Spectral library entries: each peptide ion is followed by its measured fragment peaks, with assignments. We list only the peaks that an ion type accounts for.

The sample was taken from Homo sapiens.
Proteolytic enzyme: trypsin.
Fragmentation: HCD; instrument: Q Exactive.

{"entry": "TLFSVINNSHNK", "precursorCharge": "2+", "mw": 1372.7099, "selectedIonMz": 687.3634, "peaks": [[110.072,11,"immonium H"],[120.081,35,"immonium F"],[147.112,9,"y1"],[187.145,100,"a2"],[215.139,52,"b2"],[235.109,13,"int FS"],[261.157,17,"y2"],[398.218,15,"y3"],[580.295,15,"y10^2+"],[713.330,24,"y6"],[826.412,42,"y7"],[1159.580,22,"y10"]]}
Confidence: very high, 99%